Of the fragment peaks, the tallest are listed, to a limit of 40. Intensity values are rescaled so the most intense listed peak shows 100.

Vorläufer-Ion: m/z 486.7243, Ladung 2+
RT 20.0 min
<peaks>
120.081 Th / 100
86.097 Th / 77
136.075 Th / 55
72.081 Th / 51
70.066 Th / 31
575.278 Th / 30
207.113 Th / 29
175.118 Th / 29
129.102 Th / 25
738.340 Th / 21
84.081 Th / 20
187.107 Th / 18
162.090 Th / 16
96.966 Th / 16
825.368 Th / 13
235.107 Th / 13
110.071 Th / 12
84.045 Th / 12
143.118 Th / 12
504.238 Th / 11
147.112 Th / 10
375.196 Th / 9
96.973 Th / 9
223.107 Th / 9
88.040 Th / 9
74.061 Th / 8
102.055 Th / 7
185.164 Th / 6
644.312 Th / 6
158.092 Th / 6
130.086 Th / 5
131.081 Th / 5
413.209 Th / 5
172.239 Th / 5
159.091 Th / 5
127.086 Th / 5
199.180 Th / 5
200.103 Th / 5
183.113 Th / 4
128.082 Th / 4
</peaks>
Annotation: 175.118 y(1)+ +R | 375.196 y(3)+ +AE | 504.238 y(4)+ +E | 575.278 y(5)+ +A | 738.340 y(6)+ +Y | 825.368 y(7)+ +S | 235.107 b(2)+ +FS | 158.092 y(1)-NH3+ | 207.113 a(2)+ | 84.045 imm. E-H2O | 102.055 imm. E | 120.081 imm. F | 136.075 imm. Y
Ranked matches:
#1 FSYAEAER (0.99)
Elemental formula: C43H61N11O15
Calculated mass: 971.4349 Da
Precursor error: -0.8 ppm
Matched intensity: 47%
Backbone bonds with an ion: 6 of 7
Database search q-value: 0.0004
Precursor neutral mass: 971.434 Da

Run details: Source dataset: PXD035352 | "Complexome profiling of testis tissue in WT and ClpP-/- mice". The sample under study is from Mus musculus. Conditions of this sample: run type: fraction series; material: testis mitochondria; genotype: ClpP knockout; extract: digitonin-solubilised mitochondrial complexes, blue native gel slice. Digestion protease: trypsin. Fragmentation by HCD; spectra measured on Q Exactive.